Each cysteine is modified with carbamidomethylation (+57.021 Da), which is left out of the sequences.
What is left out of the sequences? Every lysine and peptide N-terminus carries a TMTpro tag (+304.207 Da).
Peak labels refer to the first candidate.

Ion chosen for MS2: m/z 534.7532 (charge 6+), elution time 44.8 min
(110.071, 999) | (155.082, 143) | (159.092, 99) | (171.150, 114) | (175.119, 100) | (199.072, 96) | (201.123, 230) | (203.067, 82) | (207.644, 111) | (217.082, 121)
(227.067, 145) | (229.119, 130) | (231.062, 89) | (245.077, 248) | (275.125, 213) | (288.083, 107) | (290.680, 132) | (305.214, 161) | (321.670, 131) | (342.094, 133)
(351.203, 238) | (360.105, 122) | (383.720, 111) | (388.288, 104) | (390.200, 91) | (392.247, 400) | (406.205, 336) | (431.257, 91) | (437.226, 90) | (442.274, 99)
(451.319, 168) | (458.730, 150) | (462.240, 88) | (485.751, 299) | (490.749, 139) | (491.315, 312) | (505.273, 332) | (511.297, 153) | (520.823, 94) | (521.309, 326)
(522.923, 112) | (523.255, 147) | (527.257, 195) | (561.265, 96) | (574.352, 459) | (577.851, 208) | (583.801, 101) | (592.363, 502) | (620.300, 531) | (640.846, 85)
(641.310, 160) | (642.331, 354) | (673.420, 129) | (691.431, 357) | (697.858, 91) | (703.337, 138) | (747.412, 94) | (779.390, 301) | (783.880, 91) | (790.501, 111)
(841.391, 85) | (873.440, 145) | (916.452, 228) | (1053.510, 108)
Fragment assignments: 175.119 = y1; 406.205 = y4; 505.273 = y5; 642.331 = y6; 321.670 = y6²⁺; 779.390 = y7; 390.200 = y7²⁺; 916.452 = y8; 458.730 = y8²⁺; 1053.510 = y9; 527.257 = y9²⁺; 583.801 = y10²⁺; 697.858 = y12²⁺; 783.880 = y14²⁺; 522.923 = y14³⁺; 841.391 = y15²⁺; 561.265 = y15³⁺; 392.247 = b1; 491.315 = b2; 592.363 = b3; 691.431 = b4; 790.501 = b5; 574.352 = b3-H2O; 673.420 = b4-H2O; 201.123 = internal VT; 203.067 = internal DD-CO; 217.082 = internal ED-CO; 227.067 = internal ED-H2O; 229.119 = internal VE; 231.062 = internal DD; 245.077 = internal ED; 275.125 = internal HH; 288.083 = internal DGD; 342.094 = internal EDD-H2O; 360.105 = internal EDD; 110.071 = imm H; 305.214 = tag ion; 523.255 = y14³⁺ iso1
Interpretation: SVTVVEDDEDEDGDDLLHHHHVSGSR
Estimated confidence: 99%
Modified residues: only the fixed ones
Calculated monoisotopic mass: 3202.4724 Da
Precursor mass error: +1.0 ppm
From protein: Isoform C of Prelamin-A/C (LMNA, P02545-2)
Position in protein: 546-571
Taxon: Homo sapiens

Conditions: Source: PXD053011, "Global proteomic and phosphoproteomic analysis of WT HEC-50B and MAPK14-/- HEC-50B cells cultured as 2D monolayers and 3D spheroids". In terms of species, the sample is from Homo sapiens. CSK lysis, reduction/alkylation, LysC/trypsin digestion, TMTpro 16plex labelling, pooling, high pH reversed-phase fractionation, Fe-NTA phosphopeptide enrichment; nanoLC on Aurora C18, 100 min gradient, Orbitrap Exploris 480 turboTMTpro, HCD. Protease for the digest: trypsin. The instrument was Orbitrap Exploris 480, and the fragmentation method was HCD.